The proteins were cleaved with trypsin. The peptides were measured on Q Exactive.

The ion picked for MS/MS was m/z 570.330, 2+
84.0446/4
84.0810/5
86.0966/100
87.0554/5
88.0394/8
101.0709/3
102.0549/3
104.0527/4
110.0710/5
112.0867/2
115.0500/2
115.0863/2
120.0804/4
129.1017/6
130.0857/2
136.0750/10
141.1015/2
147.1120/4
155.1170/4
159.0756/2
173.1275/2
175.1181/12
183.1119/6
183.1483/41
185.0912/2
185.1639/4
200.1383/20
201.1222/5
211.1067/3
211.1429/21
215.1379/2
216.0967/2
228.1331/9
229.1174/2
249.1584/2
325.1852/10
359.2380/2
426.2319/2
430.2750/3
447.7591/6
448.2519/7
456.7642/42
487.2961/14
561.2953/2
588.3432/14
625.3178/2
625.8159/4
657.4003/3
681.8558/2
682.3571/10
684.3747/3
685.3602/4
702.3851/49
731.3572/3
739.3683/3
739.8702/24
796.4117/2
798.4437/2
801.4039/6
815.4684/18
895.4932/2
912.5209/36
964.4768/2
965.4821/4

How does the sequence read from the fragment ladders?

The precursor's neutral mass is 1138.645 Da, given m/z 570.330 and charge 2+.

The y ions, taken from the C-terminus, build up from water plus a proton (19.018):
y1 175.1181: +156.1003 = R
y3 359.2380: +184.1199 = tentatively A + L/I, order unknown
y4 430.2750: +71.0370 = A
y5 487.2961: +57.0211 = G
y6 588.3432: +101.0471 = T
y7 702.3851: +114.0419 = N
y8 815.4684: +113.0833 = L/I
y9 912.5209: +97.0525 = P
Remaining mass between the last y ion and MH+: 227.13 = tentatively A + R, or L/I + N, or Q + V, order unknown

b ladder, starting at 1.007 for a proton, read from the N-terminus:
b? 115.0500: +114.0427 = tentatively N, or G + G
b? 228.1331: +113.0831 = L/I
b? 325.1852: +97.0521 = P

Reading, N- to C-terminus: [gap 114.0427]LPLNTGA[gap 184.1199]R (unresolved stretches are given as masses). L stands for leucine or isoleucine, which have the same mass.

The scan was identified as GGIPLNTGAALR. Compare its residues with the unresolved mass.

GG accounts for the 114.0427 gap (calc. 114.043).
AL accounts for the 184.1199 gap (calc. 184.121).
Peptide mass: 1138.646 Da (calculated).

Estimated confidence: confident, 99%
Peak assignments: imm(L/I) (86.10) | a(2) (87.06) | imm(R-NH3) (112.09) | b(2) (115.05) | int TG (159.08) | y(1) (175.12) | int IP-CO (183.15) | a(3) (200.14) | int IP (211.14) | int NT (216.10) | b(3) (228.13) | b(4) (325.19) | y(3) (359.24) | int PLNT (426.23) | y(4) (430.28) | y(9)-H2O^2 (447.76) | y(9)-NH3^2 (448.25) | y(9)^2 (456.76) | y(5) (487.30) | y(6) (588.34) | y(7)-H2O (684.37) | y(7)-NH3 (685.36) | y(7) (702.39) | y(8)-NH3 (798.44) | y(8) (815.47) | y(9)-NH3 (895.49) | y(9) (912.52)